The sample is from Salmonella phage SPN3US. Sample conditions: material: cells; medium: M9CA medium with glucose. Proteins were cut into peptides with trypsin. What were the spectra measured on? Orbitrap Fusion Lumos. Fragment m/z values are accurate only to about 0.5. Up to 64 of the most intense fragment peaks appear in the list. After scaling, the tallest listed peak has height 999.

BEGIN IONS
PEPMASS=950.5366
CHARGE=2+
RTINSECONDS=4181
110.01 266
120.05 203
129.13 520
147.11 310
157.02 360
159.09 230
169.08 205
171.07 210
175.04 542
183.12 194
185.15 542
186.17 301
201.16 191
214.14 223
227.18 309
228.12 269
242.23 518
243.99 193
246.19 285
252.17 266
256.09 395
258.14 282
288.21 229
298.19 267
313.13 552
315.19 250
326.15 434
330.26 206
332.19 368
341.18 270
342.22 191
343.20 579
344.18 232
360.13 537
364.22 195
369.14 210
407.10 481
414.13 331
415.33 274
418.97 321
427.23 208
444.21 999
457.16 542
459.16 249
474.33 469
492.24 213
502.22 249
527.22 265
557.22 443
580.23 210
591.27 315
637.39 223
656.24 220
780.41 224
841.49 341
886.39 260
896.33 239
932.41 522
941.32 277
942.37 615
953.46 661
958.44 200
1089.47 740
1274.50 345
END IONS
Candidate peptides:
* ALGVGEVK[Carbamidomethyl]FTGQVLPTAR: 0.90
Modified residues: carbamidomethylation on K8 | Elemental formula: C85H142N24O25 | Error: +0.4 ppm | Matched intensity: 36% | Bonds covered: 13 of 17 | Order not shown by the fragments: A1-L2, G5-E6, G11-Q12, P15-T16
Assigned peaks:
mz,ion
120.05,imm F
157.02,a2
175.04,y1
185.15,b2
214.14,a3
242.23,b3
246.19,y2
330.26,y3-NH3
341.18,b4
427.23,y4-NH3
444.21,y4
527.22,b6
557.22,y5
656.24,y6
780.41,y14^2
841.49,y8
942.37,y9
958.44,b9
1089.47,y10
1274.50,y11